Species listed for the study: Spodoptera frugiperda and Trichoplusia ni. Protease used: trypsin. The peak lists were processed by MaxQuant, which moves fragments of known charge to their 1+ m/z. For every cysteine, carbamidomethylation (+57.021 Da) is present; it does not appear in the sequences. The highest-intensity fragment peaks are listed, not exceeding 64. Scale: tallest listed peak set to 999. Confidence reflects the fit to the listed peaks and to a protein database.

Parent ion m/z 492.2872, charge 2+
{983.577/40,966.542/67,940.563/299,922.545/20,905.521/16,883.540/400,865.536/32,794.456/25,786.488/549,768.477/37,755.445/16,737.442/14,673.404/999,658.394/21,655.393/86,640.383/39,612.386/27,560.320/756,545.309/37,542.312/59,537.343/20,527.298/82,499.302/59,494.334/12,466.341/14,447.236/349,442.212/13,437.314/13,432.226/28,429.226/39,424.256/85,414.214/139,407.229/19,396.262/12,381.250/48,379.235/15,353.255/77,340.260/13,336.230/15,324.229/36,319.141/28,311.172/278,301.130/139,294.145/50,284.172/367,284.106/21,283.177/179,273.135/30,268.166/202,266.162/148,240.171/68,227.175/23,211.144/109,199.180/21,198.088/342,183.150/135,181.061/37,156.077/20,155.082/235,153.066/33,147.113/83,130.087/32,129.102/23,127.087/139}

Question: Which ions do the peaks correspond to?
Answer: 147.113 y1, 284.172 y2, 447.236 y3, 560.320 y4, 673.404 y5, 786.488 y6, 883.540 y7, 198.088 b2, 311.172 b3, 424.256 b4, 537.343 b5, 129.102 y1-H2O, 130.087 y1-NH3, 266.162 y2-H2O, 429.226 y3-H2O, 542.312 y4-H2O, 283.177 a3, 396.262 a4, 183.150 int PL-CO, 199.180 int LI-CO, 211.144 int PL, 227.175 int LI, 273.135 int YH-CO, 301.130 int YH, 324.229 int PLI, 340.260 int LII, 414.214 int IYH, 437.314 int PLII, 527.298 int IIYH

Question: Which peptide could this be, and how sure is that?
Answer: (carb)-GPLIIYHK
Reliability: 85%

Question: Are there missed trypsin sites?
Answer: Zero missed sites.

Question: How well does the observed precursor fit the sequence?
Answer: Since the calculated m/z is 492.2873, the error works out to -0.2 ppm.